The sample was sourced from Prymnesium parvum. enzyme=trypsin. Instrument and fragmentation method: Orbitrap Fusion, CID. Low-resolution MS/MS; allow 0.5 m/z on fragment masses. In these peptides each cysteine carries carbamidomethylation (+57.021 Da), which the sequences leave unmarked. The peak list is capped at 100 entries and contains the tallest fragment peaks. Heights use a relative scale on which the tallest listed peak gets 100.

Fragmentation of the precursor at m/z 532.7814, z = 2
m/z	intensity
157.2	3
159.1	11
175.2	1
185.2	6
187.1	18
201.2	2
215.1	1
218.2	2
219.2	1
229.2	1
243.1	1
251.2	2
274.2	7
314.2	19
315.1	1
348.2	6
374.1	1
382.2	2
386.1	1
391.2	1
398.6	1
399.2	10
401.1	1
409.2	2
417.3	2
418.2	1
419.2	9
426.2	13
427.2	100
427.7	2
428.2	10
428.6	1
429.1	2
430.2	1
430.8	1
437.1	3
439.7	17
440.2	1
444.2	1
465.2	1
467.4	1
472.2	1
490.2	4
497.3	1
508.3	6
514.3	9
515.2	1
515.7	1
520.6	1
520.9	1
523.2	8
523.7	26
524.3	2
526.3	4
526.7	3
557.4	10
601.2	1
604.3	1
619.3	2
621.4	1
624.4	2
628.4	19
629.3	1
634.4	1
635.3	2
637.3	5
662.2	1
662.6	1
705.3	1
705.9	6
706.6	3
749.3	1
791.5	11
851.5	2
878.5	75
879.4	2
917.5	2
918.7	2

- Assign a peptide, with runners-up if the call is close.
  SVSYAEPIAK (confidence 0.99)

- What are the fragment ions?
  a2 at 159.1, b2 at 187.1, b3 at 274.2, y3-NH3 at 314.2, b4-H2O at 419.2, b4 at 437.1, y8++ at 439.7, b5-H2O at 490.2, b5 at 508.3, precursor-H2O++ at 523.7, y5 at 557.4, y6 at 628.4, y6 isotope at 629.3, b6 at 637.3, y7 at 791.5, y8 at 878.5, y8 isotope at 879.4, b9 at 918.7

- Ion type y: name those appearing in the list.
  y5, y6, y7 and y8.

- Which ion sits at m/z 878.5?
  That's y8 at m/z 878.5, in other words the last 8 residues (SYAEPIAK), charge 1+.

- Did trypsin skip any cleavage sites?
  No, none.

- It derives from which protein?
  PCI domain-containing protein (AB1Y20_006778, A0AB34J1A2), residues 15 to 24.